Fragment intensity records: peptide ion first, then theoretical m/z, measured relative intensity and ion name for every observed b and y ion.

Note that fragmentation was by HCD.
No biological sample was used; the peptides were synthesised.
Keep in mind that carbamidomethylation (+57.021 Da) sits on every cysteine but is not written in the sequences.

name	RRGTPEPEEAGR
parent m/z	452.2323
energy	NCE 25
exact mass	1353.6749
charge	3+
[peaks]
157.108 3.0 b2++
175.119 5.0 y1+
236.143 6.0 b4++
303.178 15.0 y3+
329.661 28.0 y6++
349.191 100.0 b6++
432.220 11.0 y4+
462.238 13.0 b8++
526.760 28.0 b9++
561.263 5.0 y5+
562.278 8.0 b10++
590.789 14.0 b11++
599.794 11.0 y11++
658.315 60.0 y6+
697.374 5.0 b6+
884.411 6.0 y8+

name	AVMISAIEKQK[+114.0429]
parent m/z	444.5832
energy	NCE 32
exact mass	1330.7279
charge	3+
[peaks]
131.081 13.0 y1++
171.113 70.0 b2+
261.156 23.0 y1+
302.153 13.0 b3+
380.222 11.0 y5++
389.214 27.0 y2+
515.798 3.0 y8++
517.309 53.0 y3+
646.352 76.0 y4+
759.436 42.0 y5+
830.473 29.0 y6+
917.505 100.0 y7+
1030.589 6.0 y8+

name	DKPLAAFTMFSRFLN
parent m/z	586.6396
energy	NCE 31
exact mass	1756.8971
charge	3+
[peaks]
133.061 47.0 y1+
246.145 5.0 y2+
341.182 16.0 b3+
392.211 8.0 y6++
454.266 9.0 b4+
525.303 13.0 b5+
549.314 9.0 y4+
596.340 18.0 b6+
636.346 65.0 y5+
683.353 9.0 b12++
743.409 20.0 b7+
756.887 14.0 b13++
783.415 100.0 y6+
844.456 19.0 b8+
914.455 43.0 y7+
975.497 10.0 b9+
1015.503 16.0 y8+

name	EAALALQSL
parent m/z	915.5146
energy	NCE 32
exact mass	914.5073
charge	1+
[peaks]
132.102 9.0 y1+
201.087 16.0 b2+
219.134 4.0 y2+
272.124 74.0 b3+
347.193 17.0 y3+
385.208 59.0 b4+
456.245 100.0 b5+
460.277 5.0 y4+
531.314 3.0 y5+
569.329 23.0 b6+
697.388 5.0 b7+
784.420 3.0 b8+

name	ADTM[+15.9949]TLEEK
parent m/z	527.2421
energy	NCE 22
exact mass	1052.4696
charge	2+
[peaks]
147.113 10.0 y1+
187.071 25.0 b2+
276.155 21.0 y2+
288.119 9.0 b3+
383.686 1.0 y6++
405.198 18.0 y3+
434.210 100.0 y7++
435.154 7.0 b4+
491.724 17.0 y8++
536.202 5.0 b5+
619.330 26.0 y5+
649.286 5.0 b6+
766.365 14.0 y6+
778.329 5.0 b7+
867.413 26.0 y7+
907.371 3.0 b8+
982.440 5.0 y8+